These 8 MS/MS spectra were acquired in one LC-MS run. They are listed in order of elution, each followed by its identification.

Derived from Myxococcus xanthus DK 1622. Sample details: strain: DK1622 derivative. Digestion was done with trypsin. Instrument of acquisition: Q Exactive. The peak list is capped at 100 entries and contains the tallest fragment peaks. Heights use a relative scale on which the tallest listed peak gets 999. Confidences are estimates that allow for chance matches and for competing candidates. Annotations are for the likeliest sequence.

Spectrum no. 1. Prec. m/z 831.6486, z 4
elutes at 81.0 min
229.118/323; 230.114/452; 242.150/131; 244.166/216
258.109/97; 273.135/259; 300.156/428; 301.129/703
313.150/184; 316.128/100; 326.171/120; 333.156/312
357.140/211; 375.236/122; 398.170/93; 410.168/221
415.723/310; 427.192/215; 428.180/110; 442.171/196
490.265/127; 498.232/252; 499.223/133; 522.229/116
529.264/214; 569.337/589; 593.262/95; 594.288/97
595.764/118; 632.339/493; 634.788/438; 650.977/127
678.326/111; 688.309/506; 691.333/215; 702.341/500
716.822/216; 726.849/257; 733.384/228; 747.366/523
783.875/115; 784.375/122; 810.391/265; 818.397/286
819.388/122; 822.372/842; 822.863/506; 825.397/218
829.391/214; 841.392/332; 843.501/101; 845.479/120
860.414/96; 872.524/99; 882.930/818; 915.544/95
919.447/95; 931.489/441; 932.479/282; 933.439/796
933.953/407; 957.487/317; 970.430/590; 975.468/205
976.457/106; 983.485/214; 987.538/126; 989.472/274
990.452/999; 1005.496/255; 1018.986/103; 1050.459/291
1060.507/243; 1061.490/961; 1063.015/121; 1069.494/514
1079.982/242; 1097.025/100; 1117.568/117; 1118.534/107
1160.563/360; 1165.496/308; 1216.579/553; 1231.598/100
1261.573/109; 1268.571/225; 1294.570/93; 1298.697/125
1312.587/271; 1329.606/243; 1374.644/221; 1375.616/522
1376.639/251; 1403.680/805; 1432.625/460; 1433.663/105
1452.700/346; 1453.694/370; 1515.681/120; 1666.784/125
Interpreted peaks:
990.452  y10
1061.490  y11
933.439  y9
747.366  y7
632.339  y6
1160.563  y12
818.397  y8
825.397  b15-NH3++
829.391  y17++
490.265  y4
1666.784  b15
375.236  y3
1515.681  b30-H2O++
1231.598  y13
Top hit: DVPAQEWDHVSFAIAPNTNAVAGN(deam)ADAADVTR
How sure: very likely, 85%
Theoretical neutral mass: 3322.5491 Da
Share of listed intensity explained: 19%
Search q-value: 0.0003
Neutral mass: 3322.565 Da

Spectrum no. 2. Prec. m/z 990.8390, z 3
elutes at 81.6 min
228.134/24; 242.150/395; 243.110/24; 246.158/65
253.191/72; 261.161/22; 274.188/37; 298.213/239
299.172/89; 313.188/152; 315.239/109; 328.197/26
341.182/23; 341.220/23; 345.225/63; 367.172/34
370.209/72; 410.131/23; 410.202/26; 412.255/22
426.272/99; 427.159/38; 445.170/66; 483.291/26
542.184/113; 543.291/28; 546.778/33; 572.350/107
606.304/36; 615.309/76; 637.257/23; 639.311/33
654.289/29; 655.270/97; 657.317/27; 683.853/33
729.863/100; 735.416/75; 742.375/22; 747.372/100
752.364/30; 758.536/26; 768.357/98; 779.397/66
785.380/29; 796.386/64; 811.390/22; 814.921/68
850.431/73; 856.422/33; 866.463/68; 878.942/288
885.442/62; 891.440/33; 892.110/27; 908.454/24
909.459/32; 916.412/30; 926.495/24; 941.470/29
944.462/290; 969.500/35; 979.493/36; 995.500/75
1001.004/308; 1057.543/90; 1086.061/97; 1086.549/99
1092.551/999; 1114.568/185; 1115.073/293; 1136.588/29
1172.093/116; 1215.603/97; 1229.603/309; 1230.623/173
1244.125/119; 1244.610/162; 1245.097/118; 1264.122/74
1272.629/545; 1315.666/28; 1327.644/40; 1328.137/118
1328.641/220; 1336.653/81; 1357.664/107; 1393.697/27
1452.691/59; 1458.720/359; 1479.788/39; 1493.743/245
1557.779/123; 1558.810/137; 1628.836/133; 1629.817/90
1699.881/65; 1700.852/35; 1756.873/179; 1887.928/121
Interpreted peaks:
1092.551  y10
1272.629  y26++
242.150  IQ internal
1458.720  y13
1229.603  y11
1001.004  y19++
1115.073  y22++ 13C
944.462  y18++
878.942  y17++
298.213  b3
1328.641  y27-NH3++ 13C
1114.568  y22++
1756.873  y17
313.188  AIQ internal
1628.836  y15
1557.779  y14
1887.928  y18
1244.125  y25++
1328.137  y27-NH3++
1172.093  y23++
572.350  y6
1357.664  y12
729.863  y13++
426.272  b4
1086.061  y21++
1215.603  y24++
1057.543  y20++
299.172  IQG internal
1336.653  y27++
615.309  y11++
735.416  y7
995.500  y9
1264.122  y26-NH3++
850.431  y16++
370.209  AIQG internal
866.463  y8
814.921  y15++
779.397  y14++
1699.881  y16
246.158  y2
345.225  y3
1327.644  y27-H2O++
606.304  y11-H2O++
979.493  b21-NH3++
969.500  b11
367.172  TQH internal
891.440  y27+++
546.778  y10++
856.422  b10
483.291  b5
328.197  y3-NH3
243.110  QGG internal
228.134  GGL internal
341.220  GGLL internal
742.375  b8
Top hit: LAIQGGSN(deam)GGLLMGAAVTQHPEMYGAVVAR as its M+1 isotope
How sure: very likely, 90%
Theoretical neutral mass: 2968.4899 Da
Share of listed intensity explained: 74%
Neutral mass: 2969.495 Da (M+1 peak)

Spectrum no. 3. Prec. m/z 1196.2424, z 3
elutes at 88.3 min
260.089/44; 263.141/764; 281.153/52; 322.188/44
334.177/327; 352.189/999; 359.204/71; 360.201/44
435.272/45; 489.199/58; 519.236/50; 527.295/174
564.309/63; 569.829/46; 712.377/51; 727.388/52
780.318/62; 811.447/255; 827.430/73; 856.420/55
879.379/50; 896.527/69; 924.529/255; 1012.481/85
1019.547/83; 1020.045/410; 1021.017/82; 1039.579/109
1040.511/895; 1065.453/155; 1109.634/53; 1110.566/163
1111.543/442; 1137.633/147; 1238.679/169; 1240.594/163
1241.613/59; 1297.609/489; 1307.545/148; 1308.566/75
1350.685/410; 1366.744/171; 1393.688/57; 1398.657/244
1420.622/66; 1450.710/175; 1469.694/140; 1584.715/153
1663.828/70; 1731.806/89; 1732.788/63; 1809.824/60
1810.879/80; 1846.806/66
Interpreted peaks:
1040.511  y8
1297.609  y11
1111.543  y9
924.529  b9
811.447  b8
1398.657  y12
527.295  b5
1366.744  b14
1238.679  b12
1240.594  y10
1584.715  y14
1137.633  b11
1469.694  y13
1731.806  y15
896.527  a9
1846.806  y16
564.309  y4
856.420  y6
727.388  y5
712.377  b7
435.272  y3
260.089  SGD internal
322.188  y2
Top hit: AAIRN(deam)GQVINVTGASGDLDFDATGEAPSEYELFR as its M+2 isotope
How sure: very likely, 90%
Theoretical neutral mass: 3583.7067 Da
Share of listed intensity explained: 46%
Neutral mass: 3585.705 Da (M+2 peak)

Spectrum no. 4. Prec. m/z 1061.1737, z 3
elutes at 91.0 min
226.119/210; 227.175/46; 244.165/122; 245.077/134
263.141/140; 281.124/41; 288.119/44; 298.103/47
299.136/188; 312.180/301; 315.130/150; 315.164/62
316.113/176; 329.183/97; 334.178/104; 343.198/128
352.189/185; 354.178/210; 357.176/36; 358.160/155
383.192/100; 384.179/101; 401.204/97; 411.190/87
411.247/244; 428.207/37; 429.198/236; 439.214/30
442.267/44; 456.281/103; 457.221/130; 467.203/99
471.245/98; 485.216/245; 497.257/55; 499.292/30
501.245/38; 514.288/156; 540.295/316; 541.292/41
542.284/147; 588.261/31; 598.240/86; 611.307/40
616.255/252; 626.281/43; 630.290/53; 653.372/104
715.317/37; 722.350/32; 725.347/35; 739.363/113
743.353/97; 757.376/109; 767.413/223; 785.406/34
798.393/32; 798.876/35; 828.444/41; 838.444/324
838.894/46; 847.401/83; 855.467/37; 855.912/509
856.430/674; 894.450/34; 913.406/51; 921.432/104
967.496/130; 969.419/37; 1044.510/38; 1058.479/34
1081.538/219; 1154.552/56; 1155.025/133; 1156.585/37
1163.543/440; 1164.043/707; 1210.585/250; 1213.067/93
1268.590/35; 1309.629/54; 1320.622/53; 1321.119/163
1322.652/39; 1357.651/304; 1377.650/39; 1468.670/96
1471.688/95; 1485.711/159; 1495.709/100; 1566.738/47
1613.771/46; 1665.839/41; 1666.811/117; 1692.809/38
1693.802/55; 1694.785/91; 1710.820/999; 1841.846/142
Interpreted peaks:
1710.820  y14
1164.043  y19++ 13C
856.430  b8
855.912  y14++
1163.543  y19++
838.444  y7
540.295  y4
1357.651  y11
312.180  y2
616.255  PNSWM internal
1210.585  y10
485.216  PNSW internal
411.247  y3
429.198  b4
767.413  y6
1081.538  y9
354.178  PQQ internal
226.119  PQ internal
299.136  PNS internal
316.113  b3
1485.711  y12
514.288  a5
358.160  N(deam)EL internal
315.130  NEA internal
542.284  b5
1841.846  y15
245.077  N(deam)E internal
1155.025  y19-NH3++
967.496  y8
739.363  b7-H2O
757.376  b7
653.372  y5
921.432  y15++
1495.709  b26-NH3++
471.245  N(deam)ELL internal
329.183  LSQ internal
401.204  a4
743.353  y12++
1468.670  y12-NH3
1471.688  b13
1213.067  y20++
411.190  b4-H2O
847.401  y14-NH3++
315.164  SQV internal
1154.552  b11
1693.802  y14-NH3
630.290  PQQFE internal
1320.622  y22++
298.103  b3-H2O
227.175  LL internal
1613.771  y13
288.119  a3
442.267  LLSQ internal
828.444  a8
281.124  PNS-H2O internal
611.307  b6-H2O
1322.652  b12-H2O
1692.809  y14-H2O
501.245  PQQF internal
357.176  NIE internal
798.876  y13-NH3++
1268.590  y21-NH3++
798.393  y13-H2O++
Top hit: AN(deam)ELLSQVPNSWMPQQFENEANIEVHR
How sure: near certain, 99%
Theoretical neutral mass: 3180.4935 Da
Share of listed intensity explained: 80%
Neutral mass: 3180.499 Da

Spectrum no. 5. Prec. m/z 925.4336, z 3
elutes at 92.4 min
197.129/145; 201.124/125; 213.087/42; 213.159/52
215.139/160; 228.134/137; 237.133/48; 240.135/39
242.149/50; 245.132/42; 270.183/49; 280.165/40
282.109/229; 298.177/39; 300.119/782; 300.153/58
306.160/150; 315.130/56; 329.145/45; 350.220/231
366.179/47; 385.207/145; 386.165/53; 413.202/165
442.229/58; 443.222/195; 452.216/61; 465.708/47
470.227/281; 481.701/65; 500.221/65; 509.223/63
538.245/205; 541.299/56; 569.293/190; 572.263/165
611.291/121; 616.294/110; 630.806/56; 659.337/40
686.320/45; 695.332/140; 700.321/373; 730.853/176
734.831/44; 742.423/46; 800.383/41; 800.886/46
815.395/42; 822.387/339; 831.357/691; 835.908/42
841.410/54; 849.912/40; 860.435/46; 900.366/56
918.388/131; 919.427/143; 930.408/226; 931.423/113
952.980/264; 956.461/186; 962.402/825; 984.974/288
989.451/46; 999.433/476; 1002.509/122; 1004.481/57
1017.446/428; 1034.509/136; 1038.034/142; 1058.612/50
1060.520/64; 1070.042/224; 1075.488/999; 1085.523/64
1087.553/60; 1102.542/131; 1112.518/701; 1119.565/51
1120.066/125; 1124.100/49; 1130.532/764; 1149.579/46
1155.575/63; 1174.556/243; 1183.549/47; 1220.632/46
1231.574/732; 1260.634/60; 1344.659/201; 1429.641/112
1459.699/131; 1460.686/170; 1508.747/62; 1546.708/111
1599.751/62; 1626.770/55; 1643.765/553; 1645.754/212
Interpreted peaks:
1075.488  y8
962.402  y7
300.119  PSD internal
1130.532  b10
1231.574  y10
1112.518  b10-H2O
831.357  y6
1643.765  y14
999.433  b9-H2O
1017.446  b9
700.321  y5
822.387  y14++
470.227  PSDLG internal
1174.556  y9
350.220  b3
282.109  PSD-H2O internal
930.408  b8
538.245  y8++
1344.659  y11
443.222  y3
569.293  PSDLGV internal
413.202  DSIP internal
572.263  y4
306.160  y2
385.207  SIPS internal
919.427  p-NH3+++
1459.699  y12
1102.542  a10
201.124  SI internal
611.291  b5
1429.641  b13
1546.708  y13
616.294  y10++
500.221  b9-H2O++
481.701  y7++
509.223  b9++
1599.751  b15
1626.770  y14-NH3
213.159  b2
270.183  LGV internal
237.133  VH internal
465.708  b8++
989.451  a9
800.886  b15++ 13C
815.395  b7
245.132  LM internal
800.383  b15++
280.165  SIP-H2O internal
849.912  b16++
298.177  SIP internal
Top hit: IVHTC(cam)GFDSIPSDLGVLMMQEHMR as its M+1 isotope
How sure: near certain, 99%
Theoretical neutral mass: 2772.2856 Da
Share of listed intensity explained: 73%
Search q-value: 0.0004
Neutral mass: 2773.279 Da (M+1 peak)

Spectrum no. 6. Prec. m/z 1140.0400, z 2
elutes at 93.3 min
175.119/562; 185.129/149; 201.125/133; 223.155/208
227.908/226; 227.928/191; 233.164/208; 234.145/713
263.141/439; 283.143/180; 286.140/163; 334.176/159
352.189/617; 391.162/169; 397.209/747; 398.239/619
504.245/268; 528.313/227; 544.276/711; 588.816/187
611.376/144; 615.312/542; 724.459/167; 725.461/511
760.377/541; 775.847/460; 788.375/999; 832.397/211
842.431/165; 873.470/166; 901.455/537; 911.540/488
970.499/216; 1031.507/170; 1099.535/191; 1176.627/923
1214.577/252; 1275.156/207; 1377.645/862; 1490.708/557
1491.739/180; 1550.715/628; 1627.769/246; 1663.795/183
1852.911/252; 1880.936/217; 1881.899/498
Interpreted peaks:
788.375  b7
1377.645  y12
397.209  y3
234.145  y2
544.276  y4
1550.715  b14
1490.708  y13
615.312  y5
760.377  a7
901.455  b8
1881.899  b17
775.847  b14++
504.245  b5
1214.577  y11
1627.769  y14
970.499  y9
832.397  b15++
233.164  a2
1099.535  y10
1663.795  b15
391.162  FGDA internal
842.431  y7
185.129  LA internal
Top hit: LFGDAFHIYDEAGNLAFYSK as its M+1 isotope
How sure: very likely, 90%
Theoretical neutral mass: 2277.0742 Da
Share of listed intensity explained: 58%
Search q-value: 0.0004
Neutral mass: 2278.065 Da (M+1 peak)

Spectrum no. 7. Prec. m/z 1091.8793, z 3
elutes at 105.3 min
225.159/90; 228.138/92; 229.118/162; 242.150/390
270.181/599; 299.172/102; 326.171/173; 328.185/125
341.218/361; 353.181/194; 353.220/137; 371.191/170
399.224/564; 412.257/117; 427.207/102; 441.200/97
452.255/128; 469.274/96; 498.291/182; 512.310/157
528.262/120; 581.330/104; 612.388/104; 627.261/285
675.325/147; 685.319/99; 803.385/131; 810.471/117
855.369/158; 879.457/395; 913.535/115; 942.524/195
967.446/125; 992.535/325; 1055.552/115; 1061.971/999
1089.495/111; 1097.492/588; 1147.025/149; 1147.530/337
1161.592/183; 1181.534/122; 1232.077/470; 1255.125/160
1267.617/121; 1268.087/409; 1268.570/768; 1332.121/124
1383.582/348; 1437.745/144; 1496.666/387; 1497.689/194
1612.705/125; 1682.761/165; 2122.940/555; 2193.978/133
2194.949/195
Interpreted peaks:
1061.971  y19++
1268.570  y11
270.181  b3
1097.492  y20++
399.224  b4
2122.940  y19
1232.077  y23++
242.150  LQ internal
1496.666  y13
341.218  VLQ internal
1383.582  y12
1147.530  y21++ 13C
627.261  PIDDAD internal
498.291  b5
326.171  PID internal
1682.761  y15
229.118  VE internal
1147.025  y21++
675.325  y5
2193.978  y20
803.385  y6
328.185  VEV internal
1181.534  y10
1267.617  y24++
528.262  y4
810.471  b8
412.257  VLQA internal
427.207  y3
441.200  PIDD internal
Top hit: GLVEVLQAGLVAPIDDADLDSGGTYQFTHDR as its M+1 isotope
How sure: near certain, 98%
Theoretical neutral mass: 3271.5997 Da
Share of listed intensity explained: 66%
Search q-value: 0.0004
Neutral mass: 3272.616 Da (M+1 peak)

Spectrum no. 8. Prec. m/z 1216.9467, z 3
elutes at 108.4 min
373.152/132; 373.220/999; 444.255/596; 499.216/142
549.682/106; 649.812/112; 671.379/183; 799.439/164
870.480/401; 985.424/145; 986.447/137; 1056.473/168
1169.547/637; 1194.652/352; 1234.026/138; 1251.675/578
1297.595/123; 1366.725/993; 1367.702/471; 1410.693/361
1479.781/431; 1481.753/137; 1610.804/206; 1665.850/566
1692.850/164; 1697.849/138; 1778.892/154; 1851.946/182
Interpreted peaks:
373.220  y3
1366.725  y13
1169.547  b10
444.255  y4
1251.675  y12
1665.850  y16
1479.781  y14
870.480  y8
1410.693  b12
1194.652  y11
1610.804  b14
671.379  y6
1851.946  y17
1056.473  b9
799.439  y7
1778.892  b16-H2O
985.424  b8
1481.753  b13
373.152  WGE internal
1297.595  b11
Top hit: FSELNHEQAIQLAESVWGEIN(deam)GPNLAQNIAPTR as its M+1 isotope
How sure: very likely, 90%
Theoretical neutral mass: 3646.8016 Da
Share of listed intensity explained: 84%
Neutral mass: 3647.818 Da (M+1 peak)